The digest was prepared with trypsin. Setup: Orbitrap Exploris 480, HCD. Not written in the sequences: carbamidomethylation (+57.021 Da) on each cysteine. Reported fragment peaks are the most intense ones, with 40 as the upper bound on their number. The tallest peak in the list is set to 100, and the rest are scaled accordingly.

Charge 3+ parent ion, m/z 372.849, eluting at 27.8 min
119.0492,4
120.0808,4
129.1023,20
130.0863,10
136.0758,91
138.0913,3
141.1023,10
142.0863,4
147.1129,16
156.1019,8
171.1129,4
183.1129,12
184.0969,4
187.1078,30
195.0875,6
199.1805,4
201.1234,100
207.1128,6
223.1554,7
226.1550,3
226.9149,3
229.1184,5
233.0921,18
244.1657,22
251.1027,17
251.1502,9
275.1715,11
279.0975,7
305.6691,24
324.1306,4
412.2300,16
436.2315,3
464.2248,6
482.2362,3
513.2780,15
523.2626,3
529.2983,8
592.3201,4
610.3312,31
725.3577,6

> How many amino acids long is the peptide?
The peptide is 10 residues long.

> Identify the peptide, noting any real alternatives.
DLYDPTHGAK (confident, 99%)

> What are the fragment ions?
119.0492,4 ?
120.0808,4 ?
129.1023,20 y1-H2O
130.0863,10 y1-NH3
136.0758,91 immonium Y
138.0913,3 y3++
141.1023,10 ?
142.0863,4 ?
147.1129,16 y1
156.1019,8 ?
171.1129,4 ?
183.1129,12 ?
184.0969,4 ?
187.1078,30 ?
195.0875,6 int HG
199.1805,4 ?
201.1234,100 a2
207.1128,6 ?
223.1554,7 ?
226.1550,3 ?
226.9149,3 ?
229.1184,5 b2
233.0921,18 ?
244.1657,22 ?
251.1027,17 int YD-CO
251.1502,9 ?
275.1715,11 y3
279.0975,7 int YD
305.6691,24 y6++
324.1306,4 ?
412.2300,16 y4
436.2315,3 ?
464.2248,6 int PTHGA
482.2362,3 ?
513.2780,15 y5
523.2626,3 ?
529.2983,8 ?
592.3201,4 y6-H2O
610.3312,31 y6
725.3577,6 y7

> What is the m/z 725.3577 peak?
The peak at m/z 725.3577 is the ion y7, which here means the last 7 residues (DPTHGAK), charge 1+.